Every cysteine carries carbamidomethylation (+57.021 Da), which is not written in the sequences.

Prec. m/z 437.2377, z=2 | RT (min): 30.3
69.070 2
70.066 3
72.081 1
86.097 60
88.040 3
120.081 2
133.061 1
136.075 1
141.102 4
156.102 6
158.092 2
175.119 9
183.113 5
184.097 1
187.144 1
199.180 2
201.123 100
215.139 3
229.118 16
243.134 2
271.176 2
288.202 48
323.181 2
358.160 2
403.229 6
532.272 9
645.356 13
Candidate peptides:
1. DIIEDIR - 50%
2. DLIEDIR - 50%
Mass alone cannot separate the I and L versions.
Ions assigned, taking the likeliest candidate: 175.119 = y1, 288.202 = y2, 403.229 = y3, 532.272 = y4, 645.356 = y5, 323.181 = y5²⁺, 229.118 = b2, 158.092 = y1-NH3, 271.176 = y2-NH3, 88.040 = a1, 201.123 = a2, 215.139 = int IE-CO, 243.134 = int IE, 358.160 = int IED, 86.097 = imm. L/I

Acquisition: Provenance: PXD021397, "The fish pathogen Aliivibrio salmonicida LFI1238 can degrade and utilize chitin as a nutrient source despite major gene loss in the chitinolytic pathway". Species sampled: Aliivibrio salmonicida LFI1238. Sample conditions: strain: LFI1238; medium: minimal medium with 1% beta-chitin as sole carbon source; time: mid-exponential phase. Protease: trypsin. Note that the data were acquired on Q Exactive with HCD fragmentation.